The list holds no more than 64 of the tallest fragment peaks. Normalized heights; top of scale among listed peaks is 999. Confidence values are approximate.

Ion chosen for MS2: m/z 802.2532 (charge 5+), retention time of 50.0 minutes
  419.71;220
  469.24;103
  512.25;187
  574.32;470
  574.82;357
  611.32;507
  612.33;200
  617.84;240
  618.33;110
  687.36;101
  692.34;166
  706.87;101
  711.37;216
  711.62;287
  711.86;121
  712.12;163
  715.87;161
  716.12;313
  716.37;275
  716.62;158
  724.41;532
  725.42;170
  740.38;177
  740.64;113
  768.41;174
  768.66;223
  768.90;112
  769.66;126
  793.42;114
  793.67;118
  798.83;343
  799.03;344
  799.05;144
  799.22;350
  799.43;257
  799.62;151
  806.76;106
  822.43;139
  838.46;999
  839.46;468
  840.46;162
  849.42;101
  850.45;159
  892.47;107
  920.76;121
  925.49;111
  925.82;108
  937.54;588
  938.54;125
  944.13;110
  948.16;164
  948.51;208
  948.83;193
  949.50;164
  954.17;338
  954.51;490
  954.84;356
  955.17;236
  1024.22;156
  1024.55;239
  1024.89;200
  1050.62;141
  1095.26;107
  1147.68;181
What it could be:
1. EAEIKNGRLALTGMLGLEVQRHVTGVSPLVNLVEHVK | 90%
Precursor error: +3.6 ppm | Matched intensity: 38% | Bonds covered: 8 of 36 | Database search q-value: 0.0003 | Residues the ladder does not order: E1-L15, G16-S27, E34-K37
Fragment assignments: 512.25 = y4+, 574.32 = y10++, 611.32 = y5+, 612.33 = y5+ 13C, 724.41 = y6+, 725.42 = y6+ 13C, 799.03 = parent-H2O^5, 799.62 = b15++, 838.46 = y7+, 839.46 = y7+ 13C, 937.54 = y8+, 938.54 = y8+ 13C, 954.51 = b27+++, 1050.62 = y9+, 1147.68 = y10+

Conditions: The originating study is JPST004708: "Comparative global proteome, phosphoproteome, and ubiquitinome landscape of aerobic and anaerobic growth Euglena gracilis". Sample: Euglena gracilis. Conditions of this sample: strain: NIES-48; material: cells; treatment: aerobic; medium: nitrogen-free modified Cramer-Myers medium pH 3.5; extract: K-epsilon-GG ubiquitin remnant peptide enrichment; method: timsTOF HT, 60 min gradient, DDA. Enzymatic digestion was performed using trypsin. Fragment masses are of low resolution, good to about 0.5 m/z.